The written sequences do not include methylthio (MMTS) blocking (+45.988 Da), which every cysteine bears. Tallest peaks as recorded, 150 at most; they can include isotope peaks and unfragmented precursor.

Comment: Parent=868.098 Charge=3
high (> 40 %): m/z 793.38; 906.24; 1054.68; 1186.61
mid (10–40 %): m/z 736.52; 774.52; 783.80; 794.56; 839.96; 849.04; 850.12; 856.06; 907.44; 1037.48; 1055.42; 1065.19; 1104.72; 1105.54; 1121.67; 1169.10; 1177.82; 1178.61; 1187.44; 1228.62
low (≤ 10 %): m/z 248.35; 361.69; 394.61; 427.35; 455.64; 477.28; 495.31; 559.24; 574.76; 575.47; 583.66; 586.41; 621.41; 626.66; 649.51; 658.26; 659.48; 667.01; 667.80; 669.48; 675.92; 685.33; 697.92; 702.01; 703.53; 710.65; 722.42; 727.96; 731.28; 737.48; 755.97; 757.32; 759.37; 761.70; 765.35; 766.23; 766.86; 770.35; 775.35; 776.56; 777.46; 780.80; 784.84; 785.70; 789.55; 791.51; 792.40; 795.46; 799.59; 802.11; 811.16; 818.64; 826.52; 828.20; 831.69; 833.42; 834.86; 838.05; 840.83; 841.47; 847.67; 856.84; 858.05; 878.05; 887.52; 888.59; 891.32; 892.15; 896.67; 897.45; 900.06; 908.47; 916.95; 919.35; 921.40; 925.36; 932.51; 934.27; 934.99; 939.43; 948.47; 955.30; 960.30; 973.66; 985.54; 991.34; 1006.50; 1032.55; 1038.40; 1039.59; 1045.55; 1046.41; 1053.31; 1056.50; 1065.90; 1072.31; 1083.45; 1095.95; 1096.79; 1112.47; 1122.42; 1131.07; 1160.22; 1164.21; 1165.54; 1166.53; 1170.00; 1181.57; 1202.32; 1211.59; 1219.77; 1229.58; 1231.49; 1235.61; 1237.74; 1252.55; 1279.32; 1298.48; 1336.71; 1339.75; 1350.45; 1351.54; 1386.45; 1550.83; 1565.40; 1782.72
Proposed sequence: MVYTPEEAKETASQMIGDFLITK
Conf.: 99%
Elemental formula: C115H184N26O38S2; Monoisotopic mass: 2601.2706 Da; Explained intensity: 52%; Backbone bonds with an ion: 14 of 22; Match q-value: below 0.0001; Source protein: Succinate--CoA ligase [ADP-forming] subunit beta, mitochondrial (BEMITA_LOCUS5325, A0A9P0A829); Residues: 109-131; Neutral mass: 2601.272 Da; Order taken from the database: M1-V2, P5-A8, K9-A12, I21-T22
Annotation:
621.41,y_5
736.52,y_6
793.38,y_7
906.24,y_8
1037.48,y_9
1165.54,y_10
1252.55,y_11
841.47,y_15++
1054.68,y_19++
1104.72,y_20++
1186.61,y_21++
495.31,b_4
921.40,b_8
1350.45,b_12
783.80,b_14++
849.04,b_15++
1065.19,b_19++
1121.67,b_20++
1228.62,b_22++
774.52,b_14-H2O++
839.96,b_15-H2O++
1169.10,b_21-H2O++
1177.82,b_21++ or y_21-H2O++
737.48,y_6 isotope
794.56,y_7 isotope
1038.40,y_9 isotope
1166.53,y_10 isotope

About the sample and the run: The sample derives from Bemisia tabaci. The sample: material: whole adult insects; medium: cotton seedlings. The enzyme used for digestion was trypsin. The data come from LTQ Orbitrap Velos. Expect fragment mass errors of up to 0.5 m/z.